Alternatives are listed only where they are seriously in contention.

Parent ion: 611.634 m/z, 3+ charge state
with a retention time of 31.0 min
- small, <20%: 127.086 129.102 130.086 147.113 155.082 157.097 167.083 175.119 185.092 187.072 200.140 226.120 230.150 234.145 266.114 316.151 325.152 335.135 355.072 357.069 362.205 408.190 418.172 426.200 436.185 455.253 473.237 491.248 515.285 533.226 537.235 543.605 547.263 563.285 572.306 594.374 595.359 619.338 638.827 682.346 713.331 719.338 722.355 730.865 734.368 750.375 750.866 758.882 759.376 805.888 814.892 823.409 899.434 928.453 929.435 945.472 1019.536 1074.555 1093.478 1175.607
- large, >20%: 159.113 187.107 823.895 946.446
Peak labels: 127.09 is int. GP-CO, 129.10 is y1-H2O, 130.09 is y1-NH3, 147.11 is y1, 155.08 is int. GP, 157.10 is int. PS-CO, 159.11 is a2, 167.08 is int. PS-H2O, 185.09 is int. PS, 187.07 is int. EG, 187.11 is b2, 230.15 is int. TK, 234.15 is y2, 316.15 is b3, 362.21 is y3, 473.24 is y4-H2O, 491.25 is y4, 515.29 is int. PSTTK, 619.34 is y5, 638.83 is y11++, 682.35 is y12++, 722.36 is y13-NH3++, 730.87 is y13++, 734.37 is y6, 750.38 is y14-H2O++, 750.87 is y14-NH3++, 759.38 is y14++, 814.89 is y15-H2O++, 823.90 is y15++, 928.45 is y8-H2O, 929.44 is y8-NH3, 946.45 is y8, 1074.56 is y9, 1175.61 is y10
Putative IDs: {"SVEGPSTTKPDN(deam)KEQSK": 0.99}
Monoisotopic mass: 1831.8800 Da
Matched intensity: 79%
Neutral mass: 1831.880 Da
Residues the ladder does not order: S1-V2, P10-D11

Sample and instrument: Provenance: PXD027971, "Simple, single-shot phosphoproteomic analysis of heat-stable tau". The study's record names Macaca mulatta and Rattus norvegicus. The enzyme used for digestion was trypsin. The spectra were recorded on Q Exactive.